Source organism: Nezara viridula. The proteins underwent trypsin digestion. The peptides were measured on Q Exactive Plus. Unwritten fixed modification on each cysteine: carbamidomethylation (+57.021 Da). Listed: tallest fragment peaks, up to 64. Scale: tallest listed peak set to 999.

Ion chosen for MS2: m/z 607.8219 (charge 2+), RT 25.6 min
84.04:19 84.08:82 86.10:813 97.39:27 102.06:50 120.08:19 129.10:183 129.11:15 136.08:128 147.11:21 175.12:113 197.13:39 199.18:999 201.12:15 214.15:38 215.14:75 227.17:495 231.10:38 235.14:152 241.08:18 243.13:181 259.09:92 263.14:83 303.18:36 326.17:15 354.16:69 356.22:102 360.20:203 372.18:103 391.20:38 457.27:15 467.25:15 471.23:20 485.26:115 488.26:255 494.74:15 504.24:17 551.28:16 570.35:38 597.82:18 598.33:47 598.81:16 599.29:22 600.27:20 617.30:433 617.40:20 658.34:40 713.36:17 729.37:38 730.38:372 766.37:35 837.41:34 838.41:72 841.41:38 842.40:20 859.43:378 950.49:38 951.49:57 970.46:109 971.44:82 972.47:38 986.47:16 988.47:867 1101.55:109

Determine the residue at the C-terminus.
R (arginine).

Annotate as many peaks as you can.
{"175.12": "y1 +R", "303.18": "y2 +Q", "360.20": "y3 +G", "488.26": "y4 +Q", "617.30": "y5 +E", "730.38": "y6 +L", "859.43": "y7 +E", "988.47": "y8 +E", "494.74": "y8^2+", "1101.55": "y9 +L", "551.28": "y9^2+", "227.17": "b2 +LL", "356.22": "b3 +E", "485.26": "b4 +E", "471.23": "y4-NH3", "599.29": "y5-H2O", "600.27": "y5-NH3", "713.36": "y6-NH3", "841.41": "y7-H2O", "842.40": "y7-NH3", "970.46": "y8-H2O", "971.44": "y8-NH3", "467.25": "b4-H2O", "838.41": "b7-NH3", "199.18": "a2", "457.27": "a4", "598.81": "precursor-H2O^2+", "215.14": "int(LE-CO)", "231.10": "int(EE-CO)", "241.08": "int(EE-H2O)", "243.13": "int(LE)", "259.09": "int(EE)", "354.16": "int(LEE-H2O)", "372.18": "int(LEE)", "84.04": "E-H2O immonium", "86.10": "L/I immonium", "102.06": "E immonium"}

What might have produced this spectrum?
LLEELEQGQR
Match confidence: 99%
Other candidates: none close

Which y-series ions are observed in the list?
y1, y2, y3, y4, y5, y6, y7, y8 and y9.